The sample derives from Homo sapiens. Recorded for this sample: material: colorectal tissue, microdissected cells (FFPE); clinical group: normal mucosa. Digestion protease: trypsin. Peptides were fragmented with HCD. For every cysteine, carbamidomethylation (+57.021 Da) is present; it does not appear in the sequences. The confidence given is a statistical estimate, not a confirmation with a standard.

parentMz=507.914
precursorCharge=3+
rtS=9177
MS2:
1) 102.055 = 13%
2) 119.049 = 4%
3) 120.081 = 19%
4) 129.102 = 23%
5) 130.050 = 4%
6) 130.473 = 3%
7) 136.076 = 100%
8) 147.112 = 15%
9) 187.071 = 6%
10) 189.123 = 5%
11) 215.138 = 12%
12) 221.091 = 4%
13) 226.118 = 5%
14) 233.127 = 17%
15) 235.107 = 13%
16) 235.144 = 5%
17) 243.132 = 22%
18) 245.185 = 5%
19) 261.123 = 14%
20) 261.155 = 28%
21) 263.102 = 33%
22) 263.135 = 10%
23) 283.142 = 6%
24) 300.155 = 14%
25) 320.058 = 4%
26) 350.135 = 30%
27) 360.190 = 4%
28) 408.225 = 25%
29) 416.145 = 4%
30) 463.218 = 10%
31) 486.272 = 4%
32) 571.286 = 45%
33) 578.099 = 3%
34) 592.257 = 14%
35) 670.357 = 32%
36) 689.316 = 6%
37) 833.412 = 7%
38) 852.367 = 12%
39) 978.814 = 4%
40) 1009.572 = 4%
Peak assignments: y1 at 147.112, y2 at 261.155, y3 at 408.225, y4 at 571.286, y5 at 670.357, y6 at 833.412, b2 at 221.091, b3 at 350.135, b4 at 463.218, b5 at 592.257, b6 at 689.316, b7 at 852.367, y1-18 at 129.102, GE internal at 187.071, EL-28 internal at 215.138, PY-28 internal at 233.127, EL internal at 243.132, PY internal at 261.123, GEL internal at 300.155, PYV internal at 360.190, imm(E) at 102.055, imm(F) at 120.081, imm(Y) at 136.076
Peptide: YGELEPYVYFNK [0.99]
Mods: none
Formula: C74H100N14O21
Matched intensity: 81%
Bonds covered: 10 of 11
From protein: Sideroflexin-2 (SFXN2, Q96NB2)
Location: 309-320
Organism: Homo sapiens
Precursor neutral mass: 1520.720 Da
Order taken from the database: Y1-G2